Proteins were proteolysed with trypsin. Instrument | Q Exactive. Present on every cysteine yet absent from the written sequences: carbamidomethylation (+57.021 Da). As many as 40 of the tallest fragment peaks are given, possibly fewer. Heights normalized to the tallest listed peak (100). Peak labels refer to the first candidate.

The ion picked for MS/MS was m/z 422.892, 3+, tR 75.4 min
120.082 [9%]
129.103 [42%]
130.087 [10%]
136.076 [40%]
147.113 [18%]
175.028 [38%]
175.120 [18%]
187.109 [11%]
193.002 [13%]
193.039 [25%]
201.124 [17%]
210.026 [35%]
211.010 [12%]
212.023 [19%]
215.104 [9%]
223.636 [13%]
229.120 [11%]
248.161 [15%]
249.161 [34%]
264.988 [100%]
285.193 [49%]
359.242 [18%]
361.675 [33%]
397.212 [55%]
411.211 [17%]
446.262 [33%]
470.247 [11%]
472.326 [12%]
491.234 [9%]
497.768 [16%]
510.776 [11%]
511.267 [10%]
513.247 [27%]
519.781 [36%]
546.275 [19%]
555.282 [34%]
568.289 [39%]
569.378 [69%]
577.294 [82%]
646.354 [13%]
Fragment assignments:
147.113	y1
248.161	y2
446.262	y4
223.636	y4++
470.247	y8++
519.781	y9++
577.294	y10++
229.120	b2
361.675	b6++
411.211	b7++
129.103	y1-H2O
130.087	y1-NH3
510.776	y9-H2O++
511.267	y9-NH3++
568.289	y10-H2O++
201.124	a2
Suggested sequence: LDVLKDVPTTK + a calcium ion in place of two protons (+37.947 Da) (site open), probability 90%
Observed mass: 1265.654 Da